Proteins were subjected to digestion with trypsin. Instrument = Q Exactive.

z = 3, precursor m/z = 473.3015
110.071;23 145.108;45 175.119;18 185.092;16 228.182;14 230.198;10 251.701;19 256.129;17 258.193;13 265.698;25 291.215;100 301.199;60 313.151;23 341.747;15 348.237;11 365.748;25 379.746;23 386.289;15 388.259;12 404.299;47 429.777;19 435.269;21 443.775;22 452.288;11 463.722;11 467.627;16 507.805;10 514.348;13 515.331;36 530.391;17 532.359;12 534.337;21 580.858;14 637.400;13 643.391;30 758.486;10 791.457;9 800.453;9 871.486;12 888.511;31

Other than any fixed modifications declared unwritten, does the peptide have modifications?
Yes. Modification(s): an iTRAQ 4-plex tag on the N-terminus, an iTRAQ 4-plex tag on K2 and an iTRAQ 4-plex tag on K8.

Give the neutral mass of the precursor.
Applying (m/z − 1.00728) × 3 yields 1416.883 Da.

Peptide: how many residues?
Its length is 8 residues.

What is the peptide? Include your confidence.
(+144.10)-LK(+144.10)PMQQIK(+144.10) - 0.99

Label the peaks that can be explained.
145.11 → tag ion
230.20 → a1
258.19 → b1
265.70 → b2^2+
291.22 → y1
379.75 → b4^2+
386.29 → y2-H2O
404.30 → y2
443.78 → b5^2+
467.63 → precursor-NH3^3+
507.81 → b6^2+
514.35 → y3-H2O
515.33 → y3-NH3
530.39 → b2
532.36 → y3
580.86 → y7^2+
643.39 → y4-NH3
758.49 → b4
791.46 → y5
871.49 → y6-NH3
888.51 → y6

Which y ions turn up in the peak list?
y1, y2, y3, y5, y6 and y7.